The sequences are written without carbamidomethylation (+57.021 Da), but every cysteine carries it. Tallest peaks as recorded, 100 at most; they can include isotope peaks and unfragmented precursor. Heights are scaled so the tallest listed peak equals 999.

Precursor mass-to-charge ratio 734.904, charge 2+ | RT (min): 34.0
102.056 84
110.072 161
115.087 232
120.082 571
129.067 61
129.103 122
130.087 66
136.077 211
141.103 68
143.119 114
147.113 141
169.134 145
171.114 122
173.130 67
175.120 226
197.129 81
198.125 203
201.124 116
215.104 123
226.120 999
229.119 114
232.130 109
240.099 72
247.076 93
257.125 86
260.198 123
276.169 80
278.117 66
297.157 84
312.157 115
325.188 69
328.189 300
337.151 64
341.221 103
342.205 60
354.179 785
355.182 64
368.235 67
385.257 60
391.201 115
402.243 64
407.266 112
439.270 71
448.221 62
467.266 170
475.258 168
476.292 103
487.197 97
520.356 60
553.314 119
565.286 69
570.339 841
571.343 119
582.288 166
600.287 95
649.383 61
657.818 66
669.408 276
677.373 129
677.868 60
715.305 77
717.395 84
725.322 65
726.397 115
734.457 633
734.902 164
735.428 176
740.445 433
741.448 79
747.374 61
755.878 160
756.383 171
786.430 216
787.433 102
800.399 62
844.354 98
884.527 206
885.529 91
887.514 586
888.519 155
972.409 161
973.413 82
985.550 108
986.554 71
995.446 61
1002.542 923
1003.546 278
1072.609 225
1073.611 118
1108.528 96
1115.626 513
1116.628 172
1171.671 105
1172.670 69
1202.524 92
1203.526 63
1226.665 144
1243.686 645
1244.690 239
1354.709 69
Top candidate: PQQIDFAVPANLR
Probability: 99%
Mods: none | Elemental formula: C66H105N19O19 | Calculated mass: 1467.7834 Da | Share of listed intensity explained: 59% | Bond coverage: 8 of 12 | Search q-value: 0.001 | Neutral mass: 1467.793 Da | Stretches of unproven order: P1-Q2, P9-L12
Marked peaks:
F immonium 120.08
internal AV-CO 143.12
internal VP-CO 169.13
internal AV 171.11
y1 175.12
internal VP 197.13
a2 198.13
internal ID-CO 201.12
b2 226.12
internal ID 229.12
internal QQ 257.13
b3-NH3 337.15
b3 354.18
b3 iso1 355.18
a4 439.27
b4 467.27
y5-NH3 553.31
y5 570.34
y5 iso1 571.34
b5 582.29
y6 669.41
y12-H2O^2 677.37
y12-H2O^2 iso1 677.87
precursor-NH3^2 726.40
precursor^2 734.90
y7 740.45
y7 iso1 741.45
b7 800.40
y8 887.51
y8 iso1 888.52
y9 1002.54
y9 iso1 1003.55
y10 1115.63
y10 iso1 1116.63
y11-NH3 1226.67
y11 1243.69
y11 iso1 1244.69
y12-NH3 1354.71

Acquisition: Origin (species): Equus caballus. Sample conditions: material: airway mucus from bronchoalveolar lavage fluid; extract: Alcian Blue precipitated mucus pellet, FASP tryptic digest. Digestion: trypsin. How were the spectra acquired? On Q Exactive HF, using HCD.